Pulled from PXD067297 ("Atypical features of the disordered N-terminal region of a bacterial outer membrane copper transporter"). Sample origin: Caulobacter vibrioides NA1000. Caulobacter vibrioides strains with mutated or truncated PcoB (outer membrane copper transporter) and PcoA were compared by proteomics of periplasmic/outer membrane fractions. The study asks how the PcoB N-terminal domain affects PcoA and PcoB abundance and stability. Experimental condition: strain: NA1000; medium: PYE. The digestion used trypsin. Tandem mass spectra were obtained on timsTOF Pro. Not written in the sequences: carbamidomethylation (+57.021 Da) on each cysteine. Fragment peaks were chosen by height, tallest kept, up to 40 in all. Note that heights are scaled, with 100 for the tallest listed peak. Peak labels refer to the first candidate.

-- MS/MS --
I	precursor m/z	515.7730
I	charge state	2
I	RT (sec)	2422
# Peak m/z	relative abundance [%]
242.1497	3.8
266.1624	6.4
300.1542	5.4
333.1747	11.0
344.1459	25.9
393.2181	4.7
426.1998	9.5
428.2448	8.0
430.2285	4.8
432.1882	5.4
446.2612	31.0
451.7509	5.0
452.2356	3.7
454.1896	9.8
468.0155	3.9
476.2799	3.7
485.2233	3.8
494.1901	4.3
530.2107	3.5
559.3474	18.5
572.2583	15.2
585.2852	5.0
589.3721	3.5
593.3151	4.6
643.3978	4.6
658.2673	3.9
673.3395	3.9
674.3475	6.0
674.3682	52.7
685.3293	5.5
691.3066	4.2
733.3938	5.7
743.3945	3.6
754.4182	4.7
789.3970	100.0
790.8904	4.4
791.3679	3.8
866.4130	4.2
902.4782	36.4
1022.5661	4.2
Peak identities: 333.1747 y3, 446.2612 y4, 559.3474 y5, 674.3682 y6, 789.3970 y7, 902.4782 y8, 451.7509 y8^2+, 242.1497 b3, 585.2852 b6, 428.2448 y4-H2O, 454.1896 b5-H2O, 866.4130 b9-H2O, 300.1542 int(ALD), 344.1459 int(LDD)
Likeliest peptide: GALDDLLDAK 99%
Modifications: none | Share of listed intensity explained: 71% | Backbone bonds with an ion: 6 of 9 | Source protein: Triphosphate tunnel metalloenzyme family protein (CCNA_03637, A0A0H3CDM4) | Location: 497-506 | Organism: Caulobacter vibrioides | Residues whose order the peaks leave open: G1-A2, D8-K10